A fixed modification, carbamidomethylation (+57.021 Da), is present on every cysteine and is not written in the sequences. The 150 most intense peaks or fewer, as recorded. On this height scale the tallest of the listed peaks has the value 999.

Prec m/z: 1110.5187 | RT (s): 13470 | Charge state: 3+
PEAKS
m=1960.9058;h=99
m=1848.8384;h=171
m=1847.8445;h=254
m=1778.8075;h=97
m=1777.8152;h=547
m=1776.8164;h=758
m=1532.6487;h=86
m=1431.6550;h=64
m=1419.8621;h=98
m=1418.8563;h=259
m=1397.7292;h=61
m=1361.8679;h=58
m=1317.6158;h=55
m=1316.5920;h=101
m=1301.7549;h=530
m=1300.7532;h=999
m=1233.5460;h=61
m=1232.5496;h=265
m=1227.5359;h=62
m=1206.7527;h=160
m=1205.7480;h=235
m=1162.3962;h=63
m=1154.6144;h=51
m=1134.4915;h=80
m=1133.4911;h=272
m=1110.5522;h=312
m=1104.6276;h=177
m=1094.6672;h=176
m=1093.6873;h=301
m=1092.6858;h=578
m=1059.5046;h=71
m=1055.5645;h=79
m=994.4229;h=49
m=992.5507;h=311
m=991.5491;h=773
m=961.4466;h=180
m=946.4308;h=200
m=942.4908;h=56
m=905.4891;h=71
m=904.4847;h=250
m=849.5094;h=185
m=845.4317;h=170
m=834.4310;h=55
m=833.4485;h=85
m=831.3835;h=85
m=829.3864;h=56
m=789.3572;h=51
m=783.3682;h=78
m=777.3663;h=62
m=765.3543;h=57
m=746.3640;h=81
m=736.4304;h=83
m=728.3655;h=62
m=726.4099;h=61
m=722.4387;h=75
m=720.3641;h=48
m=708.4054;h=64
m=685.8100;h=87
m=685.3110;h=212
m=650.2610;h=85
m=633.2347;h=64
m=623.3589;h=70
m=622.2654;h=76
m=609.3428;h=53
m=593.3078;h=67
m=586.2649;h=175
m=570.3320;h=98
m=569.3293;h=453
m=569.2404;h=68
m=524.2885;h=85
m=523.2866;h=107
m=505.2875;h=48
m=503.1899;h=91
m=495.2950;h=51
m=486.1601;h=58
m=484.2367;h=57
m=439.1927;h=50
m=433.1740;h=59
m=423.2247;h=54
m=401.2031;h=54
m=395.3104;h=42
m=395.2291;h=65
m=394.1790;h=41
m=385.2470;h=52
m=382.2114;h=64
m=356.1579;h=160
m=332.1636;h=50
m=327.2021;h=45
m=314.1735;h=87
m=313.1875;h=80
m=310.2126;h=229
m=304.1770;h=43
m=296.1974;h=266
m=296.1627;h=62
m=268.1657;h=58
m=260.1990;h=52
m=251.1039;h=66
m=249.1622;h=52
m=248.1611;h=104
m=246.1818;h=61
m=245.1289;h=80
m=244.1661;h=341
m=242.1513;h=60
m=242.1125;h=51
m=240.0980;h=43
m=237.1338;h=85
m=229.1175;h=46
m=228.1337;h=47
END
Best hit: PSGNM[Oxidation]FPTIGDVHLAPFTDEQLYMEQFTK
P(correct): 0.99
Modifications: oxidation on M5 | Molecular formula: C150H221N35O47S2 | Mass error: -2.3 ppm | Bond coverage: 18 of 28 | Protein: Histone-arginine methyltransferase CARM1 (CARM1, Q86X55) | Order not fixed by the main ion series: P1-G3, P7-I9, G10-D11, P16-T18, E20-Q21, M24-E25, T28-K29
Assignments:
b3	242.11
y2	248.16
b4	356.16
y3	395.23
b5-CH4SO	439.19
internal PTIGD	484.24
b5-NH3	486.16
b5	503.19
y4	523.29
a6	622.27
b6-NH3	633.23
b6	650.26
b13^2	685.31
b13^2 13C	685.81
y6-H2O	765.35
b15^2	777.37
y6	783.37
y13-H2O^2	831.38
y7	946.43
b9	961.45
y8	1059.50
b11	1133.49
b11 13C	1134.49
b12	1232.55
b12 13C	1233.55
y10	1316.59
y11	1431.66
y14	1776.82
y14 13C	1777.82
y14 13C2	1778.81
y15	1847.84
y15 13C	1848.84
y16	1960.91

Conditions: Sample from Homo sapiens. Sample details: material: cell line; strain: COV318. Enzyme: trypsin. Acquired with HCD fragmentation.